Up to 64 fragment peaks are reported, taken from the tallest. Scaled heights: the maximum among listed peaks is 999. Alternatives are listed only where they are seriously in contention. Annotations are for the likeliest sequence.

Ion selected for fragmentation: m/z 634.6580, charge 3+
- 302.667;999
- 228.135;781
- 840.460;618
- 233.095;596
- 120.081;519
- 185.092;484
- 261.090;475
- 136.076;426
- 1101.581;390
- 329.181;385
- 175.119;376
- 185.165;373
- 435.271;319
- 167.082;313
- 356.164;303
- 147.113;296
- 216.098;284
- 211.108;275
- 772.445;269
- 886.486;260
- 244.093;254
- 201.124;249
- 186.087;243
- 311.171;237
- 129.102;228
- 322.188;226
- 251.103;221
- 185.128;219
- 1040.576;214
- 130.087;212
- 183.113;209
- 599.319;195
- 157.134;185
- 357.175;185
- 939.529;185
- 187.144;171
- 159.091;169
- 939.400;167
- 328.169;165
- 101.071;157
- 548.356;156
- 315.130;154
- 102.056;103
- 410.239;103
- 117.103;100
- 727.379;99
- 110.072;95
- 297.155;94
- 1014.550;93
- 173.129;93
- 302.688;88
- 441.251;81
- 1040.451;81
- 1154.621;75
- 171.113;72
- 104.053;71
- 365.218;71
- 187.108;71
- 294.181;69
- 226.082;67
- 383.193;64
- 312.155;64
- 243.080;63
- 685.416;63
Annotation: {"y1": 175.119, "y2": 322.188, "y3": 435.271, "y4": 548.356, "y5": 685.416, "y6": 772.445, "y7": 886.486, "y8": 1014.550, "y9": 1101.581, "b2": 261.090, "y10-NH3++": 599.319, "b2-H2O": 243.080, "b3-H2O": 356.164, "a1": 102.056, "a2": 233.095, "int(LSQ-H2O)": 311.171, "int(ANE)": 315.130, "int(LSQ)": 329.181, "int(NEL)": 357.175, "immonium Q": 101.071, "immonium M": 104.053, "immonium H": 110.072, "immonium F": 120.081}
Putative peptide: EMIANELSQNSHILFR
Confidence in the match: 99%
Formula: C82H132N24O26S | Calculated monoisotopic mass: 1900.9465 Da | Precursor error: +3.0 ppm | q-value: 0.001 | Order not shown by the fragments: E1-M2, I3-L7

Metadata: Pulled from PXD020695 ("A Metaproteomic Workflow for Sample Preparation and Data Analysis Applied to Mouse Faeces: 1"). Protease used: trypsin. Acquired on Q Exactive HF with HCD.